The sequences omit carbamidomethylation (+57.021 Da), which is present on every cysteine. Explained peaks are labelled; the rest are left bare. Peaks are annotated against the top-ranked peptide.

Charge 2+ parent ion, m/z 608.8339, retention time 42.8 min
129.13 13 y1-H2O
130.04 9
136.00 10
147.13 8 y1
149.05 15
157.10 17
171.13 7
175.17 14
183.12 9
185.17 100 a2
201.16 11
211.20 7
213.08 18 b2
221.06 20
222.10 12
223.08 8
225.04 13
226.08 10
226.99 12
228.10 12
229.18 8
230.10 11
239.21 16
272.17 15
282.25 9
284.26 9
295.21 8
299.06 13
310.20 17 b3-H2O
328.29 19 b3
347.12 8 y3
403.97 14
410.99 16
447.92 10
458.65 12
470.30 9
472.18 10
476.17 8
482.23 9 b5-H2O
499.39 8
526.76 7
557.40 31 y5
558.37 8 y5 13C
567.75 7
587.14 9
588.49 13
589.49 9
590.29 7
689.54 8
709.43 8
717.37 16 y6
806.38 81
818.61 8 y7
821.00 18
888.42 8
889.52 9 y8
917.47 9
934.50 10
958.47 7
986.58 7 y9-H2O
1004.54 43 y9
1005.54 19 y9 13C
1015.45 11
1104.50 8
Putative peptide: VIDATCPLVTK (confident, 99%)
Mods: only the fixed ones | Theoretical neutral mass: 1215.6533 Da | Error: -0.1 ppm | Cleavages seen: 7 of 10 | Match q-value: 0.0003 | Neutral mass: 1215.653 Da

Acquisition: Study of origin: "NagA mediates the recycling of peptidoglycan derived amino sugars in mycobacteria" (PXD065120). The sample was obtained from Mycolicibacterium smegmatis. Recorded for this sample: material: whole cells; medium: Middlebrook 7H9; time: mid-exponential phase (OD600 0.8); genotype: wild type. Proteins were cut into peptides with trypsin. Instrument used: Orbitrap Fusion. Fragment masses are of low resolution, good to about 0.5 m/z.